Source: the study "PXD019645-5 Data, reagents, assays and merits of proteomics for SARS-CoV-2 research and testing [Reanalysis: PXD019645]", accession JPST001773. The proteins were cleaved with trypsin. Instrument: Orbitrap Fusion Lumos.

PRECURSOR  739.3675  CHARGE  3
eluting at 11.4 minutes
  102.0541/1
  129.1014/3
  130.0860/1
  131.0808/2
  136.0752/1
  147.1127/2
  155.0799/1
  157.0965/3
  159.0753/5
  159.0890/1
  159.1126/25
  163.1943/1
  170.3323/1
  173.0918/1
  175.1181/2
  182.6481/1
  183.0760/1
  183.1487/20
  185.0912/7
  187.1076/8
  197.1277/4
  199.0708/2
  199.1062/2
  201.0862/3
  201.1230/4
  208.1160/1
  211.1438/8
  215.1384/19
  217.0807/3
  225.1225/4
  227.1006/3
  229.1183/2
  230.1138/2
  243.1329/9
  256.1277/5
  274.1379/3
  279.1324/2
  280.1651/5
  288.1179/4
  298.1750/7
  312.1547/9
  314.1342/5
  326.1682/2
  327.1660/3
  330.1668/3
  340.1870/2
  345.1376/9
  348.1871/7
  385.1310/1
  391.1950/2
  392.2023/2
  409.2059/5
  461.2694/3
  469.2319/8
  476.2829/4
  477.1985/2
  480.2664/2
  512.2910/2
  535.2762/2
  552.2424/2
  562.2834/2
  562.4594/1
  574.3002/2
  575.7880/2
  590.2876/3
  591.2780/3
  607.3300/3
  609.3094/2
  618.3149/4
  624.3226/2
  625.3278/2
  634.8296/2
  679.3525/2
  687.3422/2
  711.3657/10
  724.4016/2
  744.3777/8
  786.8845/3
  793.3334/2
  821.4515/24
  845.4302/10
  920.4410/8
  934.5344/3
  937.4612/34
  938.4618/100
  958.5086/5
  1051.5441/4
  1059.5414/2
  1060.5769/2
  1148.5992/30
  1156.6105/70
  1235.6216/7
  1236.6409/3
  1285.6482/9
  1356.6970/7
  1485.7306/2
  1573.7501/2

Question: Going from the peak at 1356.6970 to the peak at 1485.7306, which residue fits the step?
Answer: The step is 129.0336; glutamate (E) has residue mass 129.0426 and matches it.

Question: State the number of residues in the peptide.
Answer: Residues: 21.

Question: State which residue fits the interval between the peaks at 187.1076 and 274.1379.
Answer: Gap of 87.0303 observed, consistent with residue mass 87.0320 for serine (S).

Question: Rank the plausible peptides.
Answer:
- SVSAADLSEAEPTLTHMSITR	high, 99%

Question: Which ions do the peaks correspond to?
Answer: 175.1181 -> y1 | 476.2829 -> y4 | 607.3300 -> y5 | 744.3777 -> y6 | 845.4302 -> y7 | 958.5086 -> y8 | 1059.5414 -> y9 | 1156.6105 -> y10 | 1285.6482 -> y11 | 1356.6970 -> y12 | 1485.7306 -> y13 | 786.8845 -> y14^2 | 187.1076 -> b2 | 274.1379 -> b3 | 590.2876 -> y5-17 | 256.1277 -> b3-18 | 327.1660 -> b4-18 | 159.1126 -> a2 | 230.1138 -> SAA internal | 288.1179 -> SEA internal | 312.1547 -> LSE-18 internal | 330.1668 -> LSE internal | 345.1376 -> SAAD internal | 102.0541 -> E immonium

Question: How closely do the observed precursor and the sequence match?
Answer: Compared with the calculated m/z (739.3670), the error amounts to +0.7 ppm.

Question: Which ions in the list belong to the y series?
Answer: y1, y4, y5, y6, y7, y8, y9, y10, y11, y12, y13 and y14.

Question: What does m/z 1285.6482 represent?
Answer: At m/z 1285.6482: y11, corresponding to the last 11 residues (EPTLTHMSITR), charge 1+.

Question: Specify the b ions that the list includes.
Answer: b2 and b3.